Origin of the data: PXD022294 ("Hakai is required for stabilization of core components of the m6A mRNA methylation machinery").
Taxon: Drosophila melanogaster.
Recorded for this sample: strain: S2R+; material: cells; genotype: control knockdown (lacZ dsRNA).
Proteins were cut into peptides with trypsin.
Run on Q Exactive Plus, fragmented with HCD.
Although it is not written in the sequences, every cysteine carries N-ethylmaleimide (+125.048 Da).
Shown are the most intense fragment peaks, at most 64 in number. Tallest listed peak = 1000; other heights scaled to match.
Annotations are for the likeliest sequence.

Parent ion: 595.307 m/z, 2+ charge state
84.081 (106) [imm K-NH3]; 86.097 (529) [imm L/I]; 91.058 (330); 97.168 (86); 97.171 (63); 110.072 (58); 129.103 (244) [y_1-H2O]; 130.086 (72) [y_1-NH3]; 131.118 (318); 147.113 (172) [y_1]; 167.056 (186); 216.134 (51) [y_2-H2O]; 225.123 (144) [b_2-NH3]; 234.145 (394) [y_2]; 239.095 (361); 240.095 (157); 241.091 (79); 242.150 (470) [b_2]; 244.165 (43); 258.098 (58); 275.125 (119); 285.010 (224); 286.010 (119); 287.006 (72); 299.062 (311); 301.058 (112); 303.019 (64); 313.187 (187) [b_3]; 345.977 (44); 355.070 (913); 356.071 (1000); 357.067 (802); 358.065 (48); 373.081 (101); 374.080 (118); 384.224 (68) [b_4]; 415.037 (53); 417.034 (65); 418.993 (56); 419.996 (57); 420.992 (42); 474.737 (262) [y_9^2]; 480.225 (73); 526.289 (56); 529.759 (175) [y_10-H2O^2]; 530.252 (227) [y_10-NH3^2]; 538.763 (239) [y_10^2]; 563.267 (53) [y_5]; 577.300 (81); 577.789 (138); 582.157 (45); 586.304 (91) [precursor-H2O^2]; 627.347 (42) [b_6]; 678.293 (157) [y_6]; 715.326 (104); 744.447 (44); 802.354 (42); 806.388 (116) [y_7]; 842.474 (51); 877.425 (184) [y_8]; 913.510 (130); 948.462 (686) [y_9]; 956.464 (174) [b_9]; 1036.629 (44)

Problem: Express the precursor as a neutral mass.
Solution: Neutral mass: 1188.599 Da; formula: (m/z − 1.00728) × 2.

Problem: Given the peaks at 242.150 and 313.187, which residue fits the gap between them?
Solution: That is a gap of 71.037, so it matches alanine (A) (residue mass 71.037).

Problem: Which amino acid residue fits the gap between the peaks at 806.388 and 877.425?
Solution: Peak-to-peak difference 71.037; matches alanine (A), residue mass 71.037.

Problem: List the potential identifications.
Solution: LQAAKDEAESK
P(correct): 99%
Competing matches: none

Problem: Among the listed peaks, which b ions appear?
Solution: b2, b3, b4, b6 and b9.

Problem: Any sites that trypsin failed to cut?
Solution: 1 missed, following K5.

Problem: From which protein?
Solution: Golgin-245 (Golgin245, Q9W1R3), residues 512 to 522.